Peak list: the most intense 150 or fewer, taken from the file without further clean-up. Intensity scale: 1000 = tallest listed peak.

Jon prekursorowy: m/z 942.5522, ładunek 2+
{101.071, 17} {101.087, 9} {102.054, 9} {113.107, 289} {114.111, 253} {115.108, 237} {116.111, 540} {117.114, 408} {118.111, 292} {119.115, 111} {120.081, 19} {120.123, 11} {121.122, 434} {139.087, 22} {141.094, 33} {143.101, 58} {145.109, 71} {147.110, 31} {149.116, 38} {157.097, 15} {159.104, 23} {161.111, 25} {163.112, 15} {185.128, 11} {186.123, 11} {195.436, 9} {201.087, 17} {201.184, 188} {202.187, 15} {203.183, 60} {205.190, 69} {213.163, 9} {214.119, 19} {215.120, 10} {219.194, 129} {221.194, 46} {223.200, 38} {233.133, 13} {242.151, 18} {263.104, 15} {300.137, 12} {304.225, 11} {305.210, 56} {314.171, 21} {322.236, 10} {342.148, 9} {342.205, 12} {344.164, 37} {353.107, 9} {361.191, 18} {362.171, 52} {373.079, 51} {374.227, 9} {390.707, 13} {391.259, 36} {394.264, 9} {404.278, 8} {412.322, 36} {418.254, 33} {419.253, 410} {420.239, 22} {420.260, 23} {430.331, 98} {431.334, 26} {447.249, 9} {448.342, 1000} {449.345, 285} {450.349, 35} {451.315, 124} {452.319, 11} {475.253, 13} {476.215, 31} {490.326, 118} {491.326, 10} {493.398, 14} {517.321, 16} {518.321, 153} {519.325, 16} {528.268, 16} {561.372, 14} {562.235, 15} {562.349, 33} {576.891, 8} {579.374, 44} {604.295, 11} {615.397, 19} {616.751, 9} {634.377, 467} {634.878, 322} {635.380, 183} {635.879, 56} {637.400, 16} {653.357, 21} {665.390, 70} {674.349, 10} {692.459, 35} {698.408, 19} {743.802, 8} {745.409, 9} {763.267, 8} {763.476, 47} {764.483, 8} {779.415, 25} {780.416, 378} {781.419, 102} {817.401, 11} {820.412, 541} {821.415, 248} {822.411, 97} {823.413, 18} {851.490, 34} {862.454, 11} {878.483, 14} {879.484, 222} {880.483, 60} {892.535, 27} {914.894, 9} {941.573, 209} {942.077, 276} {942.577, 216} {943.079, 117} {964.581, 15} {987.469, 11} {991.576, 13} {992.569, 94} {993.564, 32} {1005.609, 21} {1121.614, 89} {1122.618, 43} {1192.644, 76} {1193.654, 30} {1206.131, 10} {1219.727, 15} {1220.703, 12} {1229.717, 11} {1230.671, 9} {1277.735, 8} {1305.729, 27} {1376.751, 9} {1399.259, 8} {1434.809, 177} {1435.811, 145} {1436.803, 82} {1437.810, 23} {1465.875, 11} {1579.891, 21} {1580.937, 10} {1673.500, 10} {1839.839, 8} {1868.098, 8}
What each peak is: 101.071 immonium Q | 102.054 immonium E | 113.107 reporter | 114.111 reporter | 115.108 reporter | 116.111 reporter | 117.114 reporter | 118.111 reporter | 119.115 reporter | 121.122 reporter | 305.210 whole tag | 314.171 int. IEA | 362.171 int. VFD | 391.259 a1+ | 419.253 b1+ | 420.260 b1+ M+1 | 451.315 y1+ | 452.319 y1+ M+1 | 475.253 int. FDVI | 490.326 a2+ | 491.326 a2+ M+1 | 518.321 b2+ | 519.325 b2+ M+1 | 562.349 y2-NH3+ | 579.374 y2+ | 637.400 a3+ | 665.390 b3+ | 692.459 y3+ | 780.416 b4+ | 781.419 b4+ M+1 | 851.490 a5+ | 862.454 b5-NH3+ | 879.484 b5+ | 880.483 b5+ M+1 | 892.535 y5+ | 992.569 b6+ | 993.564 b6+ M+1 | 1005.609 y6+ | 1121.614 b7+ | 1122.618 b7+ M+1 | 1192.644 b8+ | 1193.654 b8+ M+1 | 1219.727 y8+ | 1277.735 a9+ | 1305.729 b9+
Candidates:
1. [+304.2054]-NVFDVIEALQK[+304.2054], 99%
Modified residues: an iTRAQ 8-plex tag on the N-terminus and an iTRAQ 8-plex tag on K11 | Theoretical neutral mass: 1883.0978 Da | Bonds covered: 10 of 10 | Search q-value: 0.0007 | Taxon: Phaeodactylum tricornutum | Neutral mass: 1883.090 Da

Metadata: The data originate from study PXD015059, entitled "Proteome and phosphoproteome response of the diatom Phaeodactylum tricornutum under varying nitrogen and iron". The sample comes from Phaeodactylum tricornutum. The sample: material: cells. Digestion enzyme: trypsin. Instrument for these spectra: LTQ Orbitrap Velos.